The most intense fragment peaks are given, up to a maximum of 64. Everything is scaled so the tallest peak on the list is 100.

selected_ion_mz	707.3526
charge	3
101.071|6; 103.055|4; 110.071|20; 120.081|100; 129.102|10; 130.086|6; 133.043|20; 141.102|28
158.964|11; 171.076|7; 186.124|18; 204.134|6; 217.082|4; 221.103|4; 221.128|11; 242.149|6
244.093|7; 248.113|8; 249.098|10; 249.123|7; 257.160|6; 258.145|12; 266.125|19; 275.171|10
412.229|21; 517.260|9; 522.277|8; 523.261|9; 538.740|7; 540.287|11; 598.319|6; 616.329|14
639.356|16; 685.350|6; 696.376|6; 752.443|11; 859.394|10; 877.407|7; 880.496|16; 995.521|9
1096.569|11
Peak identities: 275.171 -> y2, 412.229 -> y3, 540.287 -> y4, 639.356 -> y5, 752.443 -> y6, 880.496 -> y8, 995.521 -> y9, 1096.569 -> y10, 186.124 -> b1, 517.260 -> b4, 616.329 -> b5, 877.407 -> b7, 129.102 -> y1-H2O, 130.086 -> y1-NH3, 257.160 -> y2-H2O, 258.145 -> y2-NH3, 522.277 -> y4-H2O, 523.261 -> y4-NH3, 598.319 -> b5-H2O, 859.394 -> b7-H2O, 217.082 -> internal TD, 221.128 -> internal TF-CO, 242.149 -> internal GAL, 244.093 -> internal DGA, 249.123 -> internal TF, 266.125 -> internal QH, 101.071 -> imm. Q, 110.071 -> imm. H, 120.081 -> imm. F, 133.043 -> imm. C(cam)
Peptide candidates:
* (cam)-KTETVC(cam)TFTDGALVQHQK - 85%
PTMs: carbamidomethylation on the N-terminus and carbamidomethylation on C6
Theoretical neutral mass: 2119.0368 Da
Error: -0.4 ppm
Matched intensity: 81%
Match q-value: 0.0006
From protein: Fatty acid-binding protein 5 (Fabp5, P55053)
Location: 82-99
Organism: Rattus norvegicus

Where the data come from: The sample is from Rattus norvegicus. The peptides result from digestion with trypsin.